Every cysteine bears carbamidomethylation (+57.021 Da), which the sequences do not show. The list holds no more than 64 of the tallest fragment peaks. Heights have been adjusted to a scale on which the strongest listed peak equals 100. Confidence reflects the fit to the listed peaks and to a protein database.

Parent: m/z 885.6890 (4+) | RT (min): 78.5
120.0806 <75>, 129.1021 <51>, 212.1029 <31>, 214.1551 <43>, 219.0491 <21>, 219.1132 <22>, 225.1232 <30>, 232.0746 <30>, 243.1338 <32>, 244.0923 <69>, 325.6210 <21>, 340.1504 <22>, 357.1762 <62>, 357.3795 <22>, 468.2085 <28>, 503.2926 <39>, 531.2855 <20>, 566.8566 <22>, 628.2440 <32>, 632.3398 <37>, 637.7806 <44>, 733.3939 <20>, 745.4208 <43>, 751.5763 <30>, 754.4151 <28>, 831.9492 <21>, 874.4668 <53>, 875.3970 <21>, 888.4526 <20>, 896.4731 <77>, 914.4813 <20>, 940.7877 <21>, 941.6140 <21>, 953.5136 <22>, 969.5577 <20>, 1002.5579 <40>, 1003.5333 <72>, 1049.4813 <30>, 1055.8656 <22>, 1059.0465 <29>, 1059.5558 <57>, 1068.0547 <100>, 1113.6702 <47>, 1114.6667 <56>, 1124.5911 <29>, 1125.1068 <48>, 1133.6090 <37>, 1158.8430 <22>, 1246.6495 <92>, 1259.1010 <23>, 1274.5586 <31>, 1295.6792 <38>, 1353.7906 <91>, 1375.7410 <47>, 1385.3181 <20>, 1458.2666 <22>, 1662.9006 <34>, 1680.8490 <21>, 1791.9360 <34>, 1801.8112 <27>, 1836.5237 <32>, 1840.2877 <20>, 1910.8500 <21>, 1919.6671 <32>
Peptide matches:
1) QLDQCSAFVNEIETIESSLKNMKEIETNLR (confident, 99%)
Modified residues: only the fixed ones | Chemical formula: C149H247N41O54S2 | Matched intensity: 54% | Cleavages seen: 15 of 29 | Protein: Utrophin (UTRN, P46939) | Position in protein: 1055-1084 | Taxon: Homo sapiens | Precursor neutral mass: 3538.727 Da | Order taken from the database: Q1-D3, Q4-F8, N10-E11, T14-I15, S17-L19, K20-N21, T27-R30
Peaks accounted for:
| m/z | ion |
|---|---|
| 120.08 | imm. F |
| 214.16 | a2 |
| 219.11 | internal-AF |
| 225.12 | b2-17 |
| 243.13 | internal-EI |
| 244.09 | internal-DQ |
| 340.15 | b3-17 |
| 357.18 | b3 |
| 468.21 | b4-17 |
| 503.29 | y4 |
| 628.24 | b5-17 |
| 632.34 | y5 |
| 745.42 | y6 |
| 831.95 | y14^2 |
| 874.47 | y7 |
| 896.47 | y15^2 |
| 1002.56 | y8 |
| 1003.53 | y17^2 |
| 1049.48 | b9 |
| 1059.05 | y18-18^2 |
| 1059.56 | y18-17^2 |
| 1068.05 | y18^2 |
| 1124.59 | y19^2 |
| 1133.61 | y9 |
| 1274.56 | b11-18 |
| 1295.68 | y22^2 |
| 1375.74 | y11 |
| 1662.90 | y14 |
| 1791.94 | y15 |

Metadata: Organism of origin: Homo sapiens. Experimental condition: clinical group: histologically normal; time: fetal; material: ovary; extract: basic reversed-phase peptide fractionation; method: basic reversed-phase fractionation, LTQ Orbitrap Elite; fraction: 17. Proteolysis was carried out with trypsin. For these spectra the fragmentation method was HCD.